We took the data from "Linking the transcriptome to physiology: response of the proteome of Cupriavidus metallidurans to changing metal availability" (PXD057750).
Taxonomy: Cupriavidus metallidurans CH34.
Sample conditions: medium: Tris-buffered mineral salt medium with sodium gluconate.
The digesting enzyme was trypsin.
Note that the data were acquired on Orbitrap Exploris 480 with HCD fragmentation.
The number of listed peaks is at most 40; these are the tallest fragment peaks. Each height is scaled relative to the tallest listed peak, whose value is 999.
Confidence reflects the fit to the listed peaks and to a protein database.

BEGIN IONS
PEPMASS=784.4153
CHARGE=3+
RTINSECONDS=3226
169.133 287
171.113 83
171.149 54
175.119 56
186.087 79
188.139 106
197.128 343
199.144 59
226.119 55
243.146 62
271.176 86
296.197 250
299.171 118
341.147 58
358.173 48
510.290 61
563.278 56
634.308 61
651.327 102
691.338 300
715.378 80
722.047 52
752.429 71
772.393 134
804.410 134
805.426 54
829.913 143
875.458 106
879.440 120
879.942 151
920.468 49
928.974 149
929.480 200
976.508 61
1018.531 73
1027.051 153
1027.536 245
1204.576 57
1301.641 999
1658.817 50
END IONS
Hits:
- IGQPVVVDNKPGGNTAIGASETAR 99%
PTMs: none
Formula: C99H167N31O35
Protein match: Extra-cytoplasmic solute receptor protein (bug, Q1LDI3)
Organism: Cupriavidus metallidurans
Order taken from the database: I1-G2, P4-V5, G12-N14, S20-A23
Explained peaks:
mz,ion
169.133,int PV-CO
171.113,b2
171.149,int VV-CO
175.119,y1
186.087,int GQ
197.128,int PV
199.144,int VV
226.119,int QP
243.146,int NK
271.176,a3
296.197,int PVV
299.171,b3
358.173,int DNK
510.290,int PVVVD
563.278,y5
634.308,y6
651.327,y14^2
691.338,y7
715.378,y15^2
772.393,y16^2
804.410,y8
829.913,y17^2
875.458,y9
879.440,y18^2
879.942,y18^2 iso1
920.468,y19-NH3^2
928.974,y19^2
929.480,b20-H2O^2
976.508,y10
1018.531,y21-NH3^2
1027.051,y21^2
1204.576,y13
1301.641,y14
1658.817,y17